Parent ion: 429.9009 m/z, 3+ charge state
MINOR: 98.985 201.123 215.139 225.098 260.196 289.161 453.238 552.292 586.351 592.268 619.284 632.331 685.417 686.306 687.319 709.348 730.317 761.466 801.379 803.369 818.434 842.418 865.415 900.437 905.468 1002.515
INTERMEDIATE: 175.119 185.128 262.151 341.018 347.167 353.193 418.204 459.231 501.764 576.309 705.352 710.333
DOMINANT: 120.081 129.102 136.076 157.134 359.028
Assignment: ALTPSIEAKDSR - almost certain, 99%
Modified residues: none
Chemical formula: C54H94N16O20
Calculated monoisotopic mass: 1286.6830 Da
Bond coverage: 8 of 11
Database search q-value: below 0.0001
Source protein: Ataxin-2 (Atxn2, O70305)
Protein positions: 708-719
Organism: Mus musculus
Neutral mass: 1286.681 Da
Residues whose order the peaks leave open: A1-L2, A8-D10
Matched peaks: {"a2": 157.13, "y1": 175.12, "b2": 185.13, "y2": 262.15, "y8^2": 453.24, "y9^2": 501.76, "y10^2": 552.29, "y5": 576.31, "y6": 705.35, "y7": 818.43, "y8": 905.47, "y9": 1002.52}

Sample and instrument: Organism of origin: Mus musculus. Sample conditions: material: nuclear extract; extract: GFP-trap immunoprecipitate. Protease: trypsin. Precursors were fragmented using HCD; instrument: Q Exactive HF-X.